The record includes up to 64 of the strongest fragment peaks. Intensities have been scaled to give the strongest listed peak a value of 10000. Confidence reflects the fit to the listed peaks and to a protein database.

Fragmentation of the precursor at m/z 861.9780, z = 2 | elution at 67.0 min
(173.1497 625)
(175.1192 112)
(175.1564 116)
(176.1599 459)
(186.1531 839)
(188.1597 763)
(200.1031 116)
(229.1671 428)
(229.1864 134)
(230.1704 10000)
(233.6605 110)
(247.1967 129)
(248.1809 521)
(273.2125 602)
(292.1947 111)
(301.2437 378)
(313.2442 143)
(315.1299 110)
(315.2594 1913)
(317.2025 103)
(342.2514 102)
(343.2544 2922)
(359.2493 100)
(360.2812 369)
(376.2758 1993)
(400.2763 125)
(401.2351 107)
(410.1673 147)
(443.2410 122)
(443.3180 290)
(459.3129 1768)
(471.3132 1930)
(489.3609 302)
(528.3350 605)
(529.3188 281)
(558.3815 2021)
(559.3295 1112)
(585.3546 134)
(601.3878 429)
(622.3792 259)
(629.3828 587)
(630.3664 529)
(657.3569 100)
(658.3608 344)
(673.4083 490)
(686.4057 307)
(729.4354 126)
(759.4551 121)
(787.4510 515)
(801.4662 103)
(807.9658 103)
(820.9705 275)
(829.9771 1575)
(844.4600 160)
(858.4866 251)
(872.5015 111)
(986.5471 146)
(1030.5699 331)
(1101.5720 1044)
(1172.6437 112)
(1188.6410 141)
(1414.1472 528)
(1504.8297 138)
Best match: (tmt)-LQGTGTAQDVM(ox)K(tmt)
Chance of being right: 99%
PTMs: a TMT 6/10/11-plex tag on the N-terminus, oxidation on M11 and a TMT 6/10/11-plex tag on K12 | Molecular formula: C67[13C]8H129N17[15N]2O24S | Calculated monoisotopic mass: 1721.9388 Da | Precursor error: +1.6 ppm | Backbone bonds with an ion: 10 of 11 | Organism: Emiliania huxleyi | Precursor neutral mass: 1721.941 Da
Peaks accounted for: whole tag 230.1704, AQD internal 315.1299, a_1 315.2594, b_1 343.2544, y_1-NH3 359.2493, y_1 376.2758, a_2 443.3180, y_2-CH4SO 459.3129, b_2 471.3132, b_3 528.3350, y_3-CH4SO 558.3815, a_4 601.3878, y_3 622.3792, b_4 629.3828, y_4-CH4SO 673.4083, b_5 686.4057, a_6 759.4551, b_6 787.4510, y_5-CH4SO 801.4662, parent-CH4SO^2+ 829.9771, b_7 858.4866, y_6-CH4SO 872.5015, b_8 986.5471, y_8-CH4SO 1030.5699, b_9 1101.5720, y_10-CH4SO 1188.6410

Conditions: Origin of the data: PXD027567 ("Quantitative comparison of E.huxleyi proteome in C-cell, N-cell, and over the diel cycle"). Material from Emiliania huxleyi was analysed. Enzyme: trypsin. Fragment spectra were generated by HCD and measured on Q Exactive HF.